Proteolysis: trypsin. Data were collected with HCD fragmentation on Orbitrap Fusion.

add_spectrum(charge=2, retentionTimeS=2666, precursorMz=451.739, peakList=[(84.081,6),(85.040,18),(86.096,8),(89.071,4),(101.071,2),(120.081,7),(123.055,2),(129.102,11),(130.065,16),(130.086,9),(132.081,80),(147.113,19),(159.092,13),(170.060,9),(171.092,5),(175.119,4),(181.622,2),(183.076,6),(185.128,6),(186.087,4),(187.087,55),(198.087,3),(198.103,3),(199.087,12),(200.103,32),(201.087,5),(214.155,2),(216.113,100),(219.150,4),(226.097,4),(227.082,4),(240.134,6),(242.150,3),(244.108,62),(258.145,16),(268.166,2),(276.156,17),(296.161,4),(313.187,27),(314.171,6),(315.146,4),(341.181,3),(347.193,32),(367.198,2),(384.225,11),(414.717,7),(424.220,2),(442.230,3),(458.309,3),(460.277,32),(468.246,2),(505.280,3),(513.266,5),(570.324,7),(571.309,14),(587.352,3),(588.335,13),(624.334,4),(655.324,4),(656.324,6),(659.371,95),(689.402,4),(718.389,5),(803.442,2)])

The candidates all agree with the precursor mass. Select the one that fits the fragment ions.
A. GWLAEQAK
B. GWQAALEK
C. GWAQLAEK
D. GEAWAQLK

C = GWAQLAEK. Count of matched b and y ions: 3 for A, 5 for B, 8 for C and 1 for D.

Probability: 99%
Ion assignments: {"y1": 147.113, "y2": 276.156, "y3": 347.193, "y4": 460.277, "y5": 588.335, "y6": 659.371, "b2": 244.108, "b3": 315.146, "y1-H2O": 129.102, "y1-NH3": 130.086, "y2-H2O": 258.145, "y5-H2O": 570.324, "y5-NH3": 571.309, "y7-NH3(2+)": 414.717, "b2-H2O": 226.097, "a2": 216.113, "internal AE-H2O": 183.076, "internal LA": 185.128, "internal AQ": 200.103, "internal AE": 201.087, "internal QL-CO": 214.155, "internal QL": 242.150, "internal LAE-H2O": 296.161, "internal AQL": 313.187, "internal LAE": 314.171, "internal AQLA": 384.225, "internal QLAE": 442.230, "imm K-NH3": 84.081, "imm L/I": 86.096, "imm Q": 101.071, "imm W": 159.092}